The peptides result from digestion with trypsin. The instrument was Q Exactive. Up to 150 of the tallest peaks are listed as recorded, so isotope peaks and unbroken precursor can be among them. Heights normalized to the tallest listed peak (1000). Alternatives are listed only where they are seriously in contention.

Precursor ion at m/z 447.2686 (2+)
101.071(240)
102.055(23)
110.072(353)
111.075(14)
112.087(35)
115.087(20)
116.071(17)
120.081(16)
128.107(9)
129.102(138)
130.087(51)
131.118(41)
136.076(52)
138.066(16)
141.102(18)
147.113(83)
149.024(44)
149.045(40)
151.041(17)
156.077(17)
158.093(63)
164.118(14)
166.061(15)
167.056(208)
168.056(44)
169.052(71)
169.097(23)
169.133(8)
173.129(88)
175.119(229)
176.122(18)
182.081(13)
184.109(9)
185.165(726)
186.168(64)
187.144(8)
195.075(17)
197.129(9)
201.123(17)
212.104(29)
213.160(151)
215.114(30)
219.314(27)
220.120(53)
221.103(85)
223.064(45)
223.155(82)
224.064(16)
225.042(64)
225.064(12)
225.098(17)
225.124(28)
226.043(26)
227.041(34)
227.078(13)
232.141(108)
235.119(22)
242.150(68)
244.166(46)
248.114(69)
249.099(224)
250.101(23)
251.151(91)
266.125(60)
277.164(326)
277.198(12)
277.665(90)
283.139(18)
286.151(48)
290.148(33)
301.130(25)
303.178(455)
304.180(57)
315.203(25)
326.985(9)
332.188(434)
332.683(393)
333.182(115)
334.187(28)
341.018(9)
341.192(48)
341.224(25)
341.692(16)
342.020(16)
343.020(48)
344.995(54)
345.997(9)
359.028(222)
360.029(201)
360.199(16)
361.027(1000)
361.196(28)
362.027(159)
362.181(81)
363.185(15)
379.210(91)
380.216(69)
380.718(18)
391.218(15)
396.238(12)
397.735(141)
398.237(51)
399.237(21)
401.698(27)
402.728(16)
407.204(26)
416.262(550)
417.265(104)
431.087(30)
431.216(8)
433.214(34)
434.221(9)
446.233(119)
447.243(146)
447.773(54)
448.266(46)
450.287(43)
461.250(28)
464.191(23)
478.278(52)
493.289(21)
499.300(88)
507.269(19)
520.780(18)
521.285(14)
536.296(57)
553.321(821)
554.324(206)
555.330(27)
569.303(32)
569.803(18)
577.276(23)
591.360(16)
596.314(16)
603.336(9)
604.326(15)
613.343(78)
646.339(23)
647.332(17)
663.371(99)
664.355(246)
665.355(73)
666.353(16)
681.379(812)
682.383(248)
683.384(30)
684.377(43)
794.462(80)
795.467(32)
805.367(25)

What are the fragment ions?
{"175.119": "y1+", "232.141": "y2+", "303.178": "y3+", "416.262": "y4+", "553.321": "y5+", "277.164": "y5++", "681.379": "y6+", "341.192": "y6++", "794.462": "y7+", "397.735": "y7++", "213.160": "b2+", "478.278": "b4+", "591.360": "b5+", "158.093": "y1-NH3+", "215.114": "y2-NH3+", "286.151": "y3-NH3+", "536.296": "y5-NH3+", "664.355": "y6-NH3+", "332.683": "y6-NH3++", "461.250": "b4-NH3+", "185.165": "a2+", "223.155": "int(HI-CO)", "242.150": "int(IQ)", "251.151": "int(HI)", "266.125": "int(QH)", "379.210": "int(IQH)", "101.071": "Imm-Q", "110.072": "Imm-H", "112.087": "Imm-R-NH3", "111.075": "Imm-H isotope", "176.122": "y1+ isotope", "186.168": "a2+ isotope", "277.665": "y5++ isotope", "304.180": "y3+ isotope", "333.182": "y6-NH3++ isotope", "341.692": "y6++ isotope", "398.237": "y7++ isotope", "417.265": "y4+ isotope", "554.324": "y5+ isotope", "555.330": "y5+ 2nd isotope", "665.355": "y6-NH3+ isotope", "666.353": "y6-NH3+ 2nd isotope", "682.383": "y6+ isotope", "683.384": "y6+ 2nd isotope", "795.467": "y7+ isotope"}

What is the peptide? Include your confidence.
VIQHIAGR - 99%